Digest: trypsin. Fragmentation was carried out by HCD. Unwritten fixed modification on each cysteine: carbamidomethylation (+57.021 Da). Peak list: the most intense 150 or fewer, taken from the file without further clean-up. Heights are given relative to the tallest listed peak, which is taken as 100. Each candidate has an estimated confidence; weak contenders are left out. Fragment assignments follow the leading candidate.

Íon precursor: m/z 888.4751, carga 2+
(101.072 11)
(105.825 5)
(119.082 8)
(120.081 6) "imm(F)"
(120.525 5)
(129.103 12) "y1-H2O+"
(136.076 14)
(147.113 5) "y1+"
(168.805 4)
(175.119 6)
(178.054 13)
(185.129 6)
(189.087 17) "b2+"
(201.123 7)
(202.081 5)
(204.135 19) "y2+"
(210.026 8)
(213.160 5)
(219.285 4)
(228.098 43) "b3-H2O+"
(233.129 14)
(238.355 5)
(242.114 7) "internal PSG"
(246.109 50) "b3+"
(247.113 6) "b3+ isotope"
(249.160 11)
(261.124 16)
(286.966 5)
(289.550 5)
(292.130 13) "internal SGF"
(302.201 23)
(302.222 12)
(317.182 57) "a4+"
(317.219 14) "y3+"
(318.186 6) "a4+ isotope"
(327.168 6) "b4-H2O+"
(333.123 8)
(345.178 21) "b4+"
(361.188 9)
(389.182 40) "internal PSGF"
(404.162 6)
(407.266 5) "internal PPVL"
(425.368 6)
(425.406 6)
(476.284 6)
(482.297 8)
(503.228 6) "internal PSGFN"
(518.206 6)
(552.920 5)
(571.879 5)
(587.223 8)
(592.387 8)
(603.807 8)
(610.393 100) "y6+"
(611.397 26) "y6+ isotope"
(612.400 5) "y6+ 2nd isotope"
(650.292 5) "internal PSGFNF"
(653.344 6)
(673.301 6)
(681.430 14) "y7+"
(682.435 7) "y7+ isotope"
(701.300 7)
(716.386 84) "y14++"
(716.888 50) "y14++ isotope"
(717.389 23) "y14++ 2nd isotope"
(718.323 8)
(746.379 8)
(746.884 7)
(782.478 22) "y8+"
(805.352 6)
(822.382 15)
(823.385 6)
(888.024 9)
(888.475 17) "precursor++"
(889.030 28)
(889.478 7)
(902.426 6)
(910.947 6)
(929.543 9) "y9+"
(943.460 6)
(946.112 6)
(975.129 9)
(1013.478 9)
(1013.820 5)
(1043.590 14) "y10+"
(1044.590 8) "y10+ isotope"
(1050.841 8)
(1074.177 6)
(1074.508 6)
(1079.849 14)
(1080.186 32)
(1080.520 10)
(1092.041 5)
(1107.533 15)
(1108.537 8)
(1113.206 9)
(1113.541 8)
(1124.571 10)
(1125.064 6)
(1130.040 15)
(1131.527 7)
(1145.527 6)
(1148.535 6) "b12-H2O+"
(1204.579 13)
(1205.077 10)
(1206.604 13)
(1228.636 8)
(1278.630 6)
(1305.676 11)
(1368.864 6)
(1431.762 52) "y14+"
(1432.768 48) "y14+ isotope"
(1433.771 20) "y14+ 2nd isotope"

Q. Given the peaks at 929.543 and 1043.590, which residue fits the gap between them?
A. Measured gap 114.047 versus residue mass 114.043: a match to asparagine (N).

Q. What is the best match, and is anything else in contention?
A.
1. TSGVPSGFNFTAPPVLGK: very high, 99%